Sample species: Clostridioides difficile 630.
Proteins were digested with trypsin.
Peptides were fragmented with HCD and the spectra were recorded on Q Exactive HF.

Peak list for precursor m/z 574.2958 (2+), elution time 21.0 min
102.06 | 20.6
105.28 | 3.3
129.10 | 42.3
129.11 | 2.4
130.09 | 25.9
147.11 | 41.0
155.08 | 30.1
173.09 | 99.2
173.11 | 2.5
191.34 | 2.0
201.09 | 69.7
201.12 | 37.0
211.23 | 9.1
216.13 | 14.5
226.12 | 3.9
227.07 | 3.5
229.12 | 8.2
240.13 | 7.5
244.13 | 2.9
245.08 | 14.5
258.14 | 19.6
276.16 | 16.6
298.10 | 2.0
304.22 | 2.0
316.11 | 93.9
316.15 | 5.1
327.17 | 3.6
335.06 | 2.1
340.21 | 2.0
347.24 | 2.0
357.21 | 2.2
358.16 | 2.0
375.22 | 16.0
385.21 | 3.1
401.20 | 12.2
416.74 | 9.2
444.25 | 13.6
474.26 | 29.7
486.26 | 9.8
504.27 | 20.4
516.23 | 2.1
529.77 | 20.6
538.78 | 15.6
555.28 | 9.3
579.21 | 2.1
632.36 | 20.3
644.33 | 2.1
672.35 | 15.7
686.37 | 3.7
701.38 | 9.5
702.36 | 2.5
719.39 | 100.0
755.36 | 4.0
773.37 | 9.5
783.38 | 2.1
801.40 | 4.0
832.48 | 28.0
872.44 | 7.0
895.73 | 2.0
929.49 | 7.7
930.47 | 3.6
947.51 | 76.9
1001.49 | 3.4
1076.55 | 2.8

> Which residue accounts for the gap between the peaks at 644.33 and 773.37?
The step is 129.04; glutamate (E) has residue mass 129.04 and matches it.

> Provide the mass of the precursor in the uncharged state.
The m/z less the proton mass (1.00728), all multiplied by 2, is 1146.577 Da.

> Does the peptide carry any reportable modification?
No, none.

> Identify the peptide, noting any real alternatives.
AEDISKEVEK
Reliability: 99%
Other contenders: none

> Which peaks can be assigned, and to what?
- y(1)+ +K, 147.11
- y(2)+ +E, 276.16
- y(3)+ +V, 375.22
- y(4)+ +E, 504.27
- y(5)+ +K, 632.36
- y(6)+ +S, 719.39
- y(7)+ +I, 832.48
- y(7)++, 416.74
- y(8)+ +D, 947.51
- y(8)++, 474.26
- y(9)+ +E, 1076.55
- y(9)++, 538.78
- b(2)+ +AE, 201.09
- b(3)+ +D, 316.11
- b(5)+ +IS, 516.23
- b(6)+ +K, 644.33
- b(7)+ +E, 773.37
- b(8)+ +V, 872.44
- b(9)+ +E, 1001.49
- y(1)-H2O+, 129.10
- y(1)-NH3+, 130.09
- y(2)-H2O+, 258.14
- y(3)-H2O+, 357.21
- y(4)-H2O+, 486.26
- y(6)-H2O+, 701.38
- y(6)-NH3+, 702.36
- y(8)-H2O+, 929.49
- y(8)-NH3+, 930.47
- y(9)-H2O++, 529.77
- b(3)-H2O+, 298.10
- b(7)-H2O+, 755.36
- a(2)+, 173.09
- internal IS, 201.12
- internal SK, 216.13
- internal ED-H2O, 227.07
- internal DI, 229.12
- internal ED, 245.08
- internal DIS, 316.15
- internal DISK, 444.25
- imm E, 102.06

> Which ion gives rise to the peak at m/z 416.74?
m/z 416.74 is labelled y(7)++, which refers to the last 7 residues (ISKEVEK), charge 2+.

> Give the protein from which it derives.
Thiamine-phosphate synthase (thiE, Q186F8), residues 196 to 205.